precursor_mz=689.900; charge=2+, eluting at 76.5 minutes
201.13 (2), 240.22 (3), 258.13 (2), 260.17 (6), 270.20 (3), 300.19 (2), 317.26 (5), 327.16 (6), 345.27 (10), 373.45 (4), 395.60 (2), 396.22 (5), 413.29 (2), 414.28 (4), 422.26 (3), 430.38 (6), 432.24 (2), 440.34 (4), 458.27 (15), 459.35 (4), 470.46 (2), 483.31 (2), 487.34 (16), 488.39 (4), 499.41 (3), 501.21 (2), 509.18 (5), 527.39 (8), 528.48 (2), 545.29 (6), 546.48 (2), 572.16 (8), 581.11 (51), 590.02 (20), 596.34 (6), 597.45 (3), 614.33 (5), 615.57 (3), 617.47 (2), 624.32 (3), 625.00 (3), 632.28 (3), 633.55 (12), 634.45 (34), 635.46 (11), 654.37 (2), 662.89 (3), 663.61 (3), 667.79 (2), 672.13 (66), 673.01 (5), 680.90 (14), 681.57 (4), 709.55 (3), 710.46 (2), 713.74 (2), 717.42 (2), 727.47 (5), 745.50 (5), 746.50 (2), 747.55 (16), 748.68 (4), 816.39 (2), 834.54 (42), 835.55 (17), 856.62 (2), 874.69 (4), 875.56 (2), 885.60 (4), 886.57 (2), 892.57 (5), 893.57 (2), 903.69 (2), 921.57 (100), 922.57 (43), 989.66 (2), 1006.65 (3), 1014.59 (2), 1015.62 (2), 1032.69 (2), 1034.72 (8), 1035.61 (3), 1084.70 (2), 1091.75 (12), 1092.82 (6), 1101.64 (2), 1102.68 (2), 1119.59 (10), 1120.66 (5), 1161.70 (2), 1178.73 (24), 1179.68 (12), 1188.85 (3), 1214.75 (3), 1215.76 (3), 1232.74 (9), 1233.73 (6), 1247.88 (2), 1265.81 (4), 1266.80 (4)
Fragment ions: y3 +ILK = 373.45, y4 +N = 487.34, y5 +F = 634.45, y6 +L = 747.55, y7 +S = 834.54, y8 +S = 921.57, y9 +L = 1034.72, y10 +G = 1091.75, y11 +S = 1178.73, y11++ = 590.02, y12 +S = 1265.81, y12++ = 633.55, b4 = 345.27, b5 +L = 458.27, b6 +S = 545.29, b7 +S = 632.28, b8 +L = 745.50, b9 +F = 892.57, b10 +N = 1006.65, b11 +I = 1119.59, b12 +L = 1232.74, y11-H2O++ = 581.11, b3-H2O = 270.20, b4-H2O = 327.16, b5-H2O = 440.34, b6-H2O = 527.39, b7-H2O = 614.33, b8-H2O = 727.47, b11-H2O = 1101.64, b11-NH3 = 1102.68, b12-H2O = 1214.75, a4 = 317.26, a5 = 430.38, p-H2O++ = 680.90, b5 isotope = 459.35, y4 isotope = 488.39, b6-H2O isotope = 528.48, b6 isotope = 546.48, y5 isotope = 635.46, b8 isotope = 746.50, y6 isotope = 748.68, y7 isotope = 835.55, b9 isotope = 893.57, y8 isotope = 922.57, y9 isotope = 1035.61, y10 isotope = 1092.82, b11 isotope = 1120.66, y11 isotope = 1179.68, b12 isotope = 1233.73
Best candidate: ISSGLSSLFNILK, probability 0.99
Elemental formula: C63H107N15O19; Measured neutral mass: 1377.785 Da; Order taken from the database: none

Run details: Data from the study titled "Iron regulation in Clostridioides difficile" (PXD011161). The origin of the sample is Clostridioides difficile 050-P50-2011. Sample conditions: material: cells (cytoplasmic proteome); genotype: wild type; treatment: low iron; dose: 0.2 µM iron; time: exponential growth phase; medium: Clostridium difficile minimal medium (CDMM). Proteins were proteolysed with trypsin. Recorded with CID fragmentation (instrument: LTQ Orbitrap Elite). Fragment masses are of low resolution, good to about 0.5 m/z.